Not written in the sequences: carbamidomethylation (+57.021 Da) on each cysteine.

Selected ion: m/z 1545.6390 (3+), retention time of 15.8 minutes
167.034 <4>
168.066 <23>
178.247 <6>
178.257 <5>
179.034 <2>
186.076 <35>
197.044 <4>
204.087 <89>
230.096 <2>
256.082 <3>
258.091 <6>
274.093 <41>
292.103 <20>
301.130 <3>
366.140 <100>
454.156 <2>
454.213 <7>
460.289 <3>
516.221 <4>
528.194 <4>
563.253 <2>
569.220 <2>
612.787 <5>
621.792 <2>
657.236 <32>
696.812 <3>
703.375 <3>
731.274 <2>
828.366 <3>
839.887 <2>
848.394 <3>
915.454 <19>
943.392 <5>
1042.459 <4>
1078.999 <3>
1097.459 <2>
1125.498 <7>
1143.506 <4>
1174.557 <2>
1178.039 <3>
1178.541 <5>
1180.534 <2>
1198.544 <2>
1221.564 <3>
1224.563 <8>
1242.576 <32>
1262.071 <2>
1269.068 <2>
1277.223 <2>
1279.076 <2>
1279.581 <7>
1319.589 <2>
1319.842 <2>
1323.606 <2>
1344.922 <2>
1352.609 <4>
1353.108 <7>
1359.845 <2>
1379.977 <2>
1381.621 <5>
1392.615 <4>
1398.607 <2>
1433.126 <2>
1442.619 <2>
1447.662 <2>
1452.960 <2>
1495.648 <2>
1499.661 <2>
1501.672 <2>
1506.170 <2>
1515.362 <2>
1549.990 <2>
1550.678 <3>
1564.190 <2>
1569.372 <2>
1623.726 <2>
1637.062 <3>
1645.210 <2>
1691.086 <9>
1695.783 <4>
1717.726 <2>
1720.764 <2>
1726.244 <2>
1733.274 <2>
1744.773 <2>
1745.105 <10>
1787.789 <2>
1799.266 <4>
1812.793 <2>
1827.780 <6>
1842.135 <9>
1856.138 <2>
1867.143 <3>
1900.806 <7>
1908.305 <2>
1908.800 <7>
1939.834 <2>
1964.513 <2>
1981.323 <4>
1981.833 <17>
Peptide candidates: no confident match
Observed mass: 4633.895 Da

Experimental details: Biological source: Homo sapiens. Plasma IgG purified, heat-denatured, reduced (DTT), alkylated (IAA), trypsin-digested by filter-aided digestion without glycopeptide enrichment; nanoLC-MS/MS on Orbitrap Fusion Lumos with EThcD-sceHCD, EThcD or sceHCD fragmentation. enzyme=trypsin. Spectra were recorded on Orbitrap Fusion Lumos using HCD fragmentation.